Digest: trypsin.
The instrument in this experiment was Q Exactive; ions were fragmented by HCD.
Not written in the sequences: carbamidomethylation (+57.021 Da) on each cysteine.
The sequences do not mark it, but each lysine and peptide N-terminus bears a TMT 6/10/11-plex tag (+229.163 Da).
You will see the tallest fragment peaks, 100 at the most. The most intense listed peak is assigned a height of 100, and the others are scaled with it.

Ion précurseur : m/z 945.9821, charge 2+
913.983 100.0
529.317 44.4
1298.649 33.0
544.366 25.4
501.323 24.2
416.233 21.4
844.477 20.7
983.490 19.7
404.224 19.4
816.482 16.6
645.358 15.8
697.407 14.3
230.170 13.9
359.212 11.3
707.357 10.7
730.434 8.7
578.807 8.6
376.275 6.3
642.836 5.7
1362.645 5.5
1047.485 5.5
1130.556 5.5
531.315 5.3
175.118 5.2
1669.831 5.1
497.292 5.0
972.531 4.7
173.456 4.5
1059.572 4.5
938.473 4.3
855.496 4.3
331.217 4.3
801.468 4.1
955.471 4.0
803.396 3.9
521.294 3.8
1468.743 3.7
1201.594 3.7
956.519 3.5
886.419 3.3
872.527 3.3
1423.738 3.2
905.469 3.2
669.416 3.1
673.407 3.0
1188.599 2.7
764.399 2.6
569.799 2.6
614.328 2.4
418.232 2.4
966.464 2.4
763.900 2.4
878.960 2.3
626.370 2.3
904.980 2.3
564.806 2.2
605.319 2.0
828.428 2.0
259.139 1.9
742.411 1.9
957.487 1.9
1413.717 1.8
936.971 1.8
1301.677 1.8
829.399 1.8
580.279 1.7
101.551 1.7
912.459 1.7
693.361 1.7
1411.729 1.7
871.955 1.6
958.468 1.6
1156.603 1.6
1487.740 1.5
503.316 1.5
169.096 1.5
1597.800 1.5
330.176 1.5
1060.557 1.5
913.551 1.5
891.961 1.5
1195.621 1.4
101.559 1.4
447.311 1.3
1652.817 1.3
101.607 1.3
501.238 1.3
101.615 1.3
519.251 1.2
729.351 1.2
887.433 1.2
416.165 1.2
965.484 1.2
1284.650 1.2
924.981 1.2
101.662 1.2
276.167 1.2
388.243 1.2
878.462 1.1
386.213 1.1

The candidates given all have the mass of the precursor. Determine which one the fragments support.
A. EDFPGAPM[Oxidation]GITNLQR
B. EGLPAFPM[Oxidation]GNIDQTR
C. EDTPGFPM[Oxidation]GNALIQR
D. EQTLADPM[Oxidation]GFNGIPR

Answer: B

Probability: 0.99
Peak assignments:
175.118,y1
276.167,y2
404.224,y3
519.251,y4
803.396,y7
1047.485,y9
1362.645,y12
359.212,b1
416.233,b2
529.317,b3
626.370,b4
697.407,b5
844.477,b6
1487.740,b12
259.139,y2-NH3
386.213,y3-H2O
501.238,y4-H2O
614.328,y5-H2O
729.351,y6-NH3
983.490,y9-CH4SO
1130.556,y10-CH4SO
1201.594,y11-CH4SO
1298.649,y12-CH4SO
1411.729,y13-CH4SO
1468.743,y14-CH4SO
1195.621,b10-CH4SO
1423.738,b12-CH4SO
331.217,a1
501.323,a3
669.416,a5
816.482,a6
913.983,parent-CH4SO²⁺
936.971,parent-H2O²⁺
230.170,tag ion